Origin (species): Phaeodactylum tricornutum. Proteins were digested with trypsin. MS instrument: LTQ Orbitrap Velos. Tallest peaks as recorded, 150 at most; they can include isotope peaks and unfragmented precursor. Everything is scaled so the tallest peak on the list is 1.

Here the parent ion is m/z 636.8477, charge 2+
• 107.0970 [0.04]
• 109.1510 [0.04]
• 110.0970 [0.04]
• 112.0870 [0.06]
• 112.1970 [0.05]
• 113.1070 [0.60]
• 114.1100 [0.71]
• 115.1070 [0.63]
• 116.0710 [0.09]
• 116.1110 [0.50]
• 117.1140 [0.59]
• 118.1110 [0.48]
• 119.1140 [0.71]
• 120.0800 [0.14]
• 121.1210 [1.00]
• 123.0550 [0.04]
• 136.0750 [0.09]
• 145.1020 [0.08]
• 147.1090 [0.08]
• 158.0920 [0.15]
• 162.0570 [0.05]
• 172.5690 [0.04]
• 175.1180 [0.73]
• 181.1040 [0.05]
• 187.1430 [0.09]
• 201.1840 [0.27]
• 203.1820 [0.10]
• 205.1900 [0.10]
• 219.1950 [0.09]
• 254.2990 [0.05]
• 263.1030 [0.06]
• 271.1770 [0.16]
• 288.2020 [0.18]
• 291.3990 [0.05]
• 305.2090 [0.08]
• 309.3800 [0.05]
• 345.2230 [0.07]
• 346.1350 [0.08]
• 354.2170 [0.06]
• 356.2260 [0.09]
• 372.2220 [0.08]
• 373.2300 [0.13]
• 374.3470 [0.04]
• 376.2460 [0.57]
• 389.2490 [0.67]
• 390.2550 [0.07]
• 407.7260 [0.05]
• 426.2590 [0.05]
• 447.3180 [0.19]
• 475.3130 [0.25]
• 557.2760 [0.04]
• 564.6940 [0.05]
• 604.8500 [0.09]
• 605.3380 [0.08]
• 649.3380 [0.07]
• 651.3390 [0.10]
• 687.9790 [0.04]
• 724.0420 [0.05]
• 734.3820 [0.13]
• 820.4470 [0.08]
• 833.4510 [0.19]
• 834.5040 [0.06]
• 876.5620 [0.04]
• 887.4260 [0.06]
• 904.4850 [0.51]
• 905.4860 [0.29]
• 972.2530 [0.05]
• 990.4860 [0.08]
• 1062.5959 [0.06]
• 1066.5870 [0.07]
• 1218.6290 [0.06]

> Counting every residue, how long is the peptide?
8 amino acid residues.

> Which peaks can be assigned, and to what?
175.1180 y1, 288.2020 y2, 389.2490 y3, 651.3390 y5, 376.2460 b1, 475.3130 b2, 158.0920 y1-NH3, 271.1770 y2-NH3, 372.2220 y3-NH3, 734.3820 y6-CH4SO, 833.4510 y7-CH4SO, 820.4470 b5-CH4SO, 447.3180 a2, 604.8500 precursor-CH4SO²⁺, 263.1030 internal FD, 112.0870 imm(R-NH3), 305.2090 tag ion, 113.1070 reporter ion, 114.1100 reporter ion, 115.1070 reporter ion, 116.1110 reporter ion, 117.1140 reporter ion, 118.1110 reporter ion, 119.1140 reporter ion, 121.1210 reporter ion, 390.2550 y3 M+1

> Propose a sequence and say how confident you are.
[+304.2054]-AVM[+15.9949]FDTLR
Match probability: 0.99

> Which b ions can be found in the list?
b1 and b2.

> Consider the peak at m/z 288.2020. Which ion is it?
The ion y2 gives the peak at m/z 288.2020; it corresponds to the last 2 residues (LR), charge 1+.

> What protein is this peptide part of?
Prohibitin (PTTT1_LOCUS23297, A0A8J9S9C4), residues 36 to 43 (other genes whose proteins hold it: 1).